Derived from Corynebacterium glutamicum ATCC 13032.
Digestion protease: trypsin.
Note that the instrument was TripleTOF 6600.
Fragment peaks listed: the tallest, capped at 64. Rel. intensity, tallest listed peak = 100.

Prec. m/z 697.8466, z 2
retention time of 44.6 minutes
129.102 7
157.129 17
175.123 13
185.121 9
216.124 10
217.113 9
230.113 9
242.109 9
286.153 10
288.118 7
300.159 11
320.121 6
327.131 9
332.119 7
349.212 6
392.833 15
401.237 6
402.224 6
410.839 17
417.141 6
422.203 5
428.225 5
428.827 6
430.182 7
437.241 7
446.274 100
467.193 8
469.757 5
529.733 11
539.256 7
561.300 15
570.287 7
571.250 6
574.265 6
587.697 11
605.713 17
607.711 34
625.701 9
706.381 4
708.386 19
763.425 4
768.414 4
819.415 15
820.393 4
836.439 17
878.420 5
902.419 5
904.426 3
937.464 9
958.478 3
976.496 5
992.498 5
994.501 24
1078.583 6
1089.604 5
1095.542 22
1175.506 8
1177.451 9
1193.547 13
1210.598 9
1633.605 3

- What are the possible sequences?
  IADTGTQFDGLTR, probability 99%

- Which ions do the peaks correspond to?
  [(446.274, "y4"), (561.300, "y5"), (836.439, "y7"), (937.464, "y8"), (994.501, "y9"), (1095.542, "y10"), (300.159, "b3"), (819.415, "y7-NH3"), (976.496, "y9-H2O"), (1193.547, "y11-NH3"), (288.118, "ADT internal")]

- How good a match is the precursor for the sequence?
  The theoretical value, m/z 697.8492, yields a relative error of -3.7 ppm.

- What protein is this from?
  Valine--tRNA ligase (valS, Q8NN37), residues 322 to 334.